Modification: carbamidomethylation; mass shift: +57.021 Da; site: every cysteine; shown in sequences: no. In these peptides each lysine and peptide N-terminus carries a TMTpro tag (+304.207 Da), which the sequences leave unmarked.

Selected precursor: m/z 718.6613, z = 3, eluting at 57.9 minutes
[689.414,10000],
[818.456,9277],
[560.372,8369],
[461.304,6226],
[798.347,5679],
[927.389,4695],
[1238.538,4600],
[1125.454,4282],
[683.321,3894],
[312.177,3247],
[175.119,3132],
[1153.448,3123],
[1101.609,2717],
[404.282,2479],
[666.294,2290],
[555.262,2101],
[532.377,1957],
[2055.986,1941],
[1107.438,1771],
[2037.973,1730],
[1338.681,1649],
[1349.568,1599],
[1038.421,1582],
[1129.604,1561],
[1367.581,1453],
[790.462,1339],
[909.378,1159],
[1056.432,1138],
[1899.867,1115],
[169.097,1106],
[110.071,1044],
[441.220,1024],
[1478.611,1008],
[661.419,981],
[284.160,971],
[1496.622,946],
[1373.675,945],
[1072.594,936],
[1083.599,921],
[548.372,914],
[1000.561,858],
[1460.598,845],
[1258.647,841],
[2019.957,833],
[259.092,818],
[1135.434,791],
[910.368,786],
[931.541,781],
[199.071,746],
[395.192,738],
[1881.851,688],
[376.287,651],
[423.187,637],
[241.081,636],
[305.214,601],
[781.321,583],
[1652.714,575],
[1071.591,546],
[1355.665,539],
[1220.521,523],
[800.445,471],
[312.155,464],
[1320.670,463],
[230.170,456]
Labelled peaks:
- y1, 175.119
- y2, 312.177
- y3, 441.220
- y4, 555.262
- y5, 683.321
- y6, 798.347
- y7, 927.389
- y8, 1056.432
- b1, 404.282
- b2, 461.304
- b3, 560.372
- b4, 689.414
- b5, 818.456
- b6, 931.541
- y5-NH3, 666.294
- y6-NH3, 781.321
- y7-H2O, 909.378
- y7-NH3, 910.368
- y8-H2O, 1038.421
- y9-H3PO4, 1125.454
- y10-H3PO4, 1238.538
- y11-H3PO4, 1367.581
- y12-H3PO4, 1496.622
- y14-H3PO4, 1652.714
- b5-H2O, 800.445
- b7-H3PO4, 1000.561
- b8-H3PO4, 1129.604
- b9-H3PO4, 1258.647
- b10-H3PO4, 1373.675
- a1, 376.287
- a3, 532.377
- a4, 661.419
- a5, 790.462
- int. EE-H2O, 241.081
- int. EE, 259.092
- imm H, 110.071
- tag ion, 305.214
Rank 1: VGVEELS(+79.97)EEDQNEHR
Estimated confidence: confident
Other possibilities: none
Chemical formula: C79[13C]7H138N23[15N]2O37P | Monoisotopic mass: 2152.9599 Da | Backbone bonds with an ion: 14 of 14 | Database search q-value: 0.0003 | Source protein: Sodium/hydrogen exchanger (Slc9a7, A0ABK0LXD6) | Location: 541-555 | Residues whose order the peaks leave open: none

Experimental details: Sample organism: Rattus norvegicus. Sample conditions: material: hippocampus; time: young adult (8 weeks old at start); extract: phosphopeptide enrichment; tmt mix: ethanol gavage and water gavage rats; fraction: 3. Proteins were cut into peptides with trypsin. The experiment used Q Exactive HF as its mass spectrometer.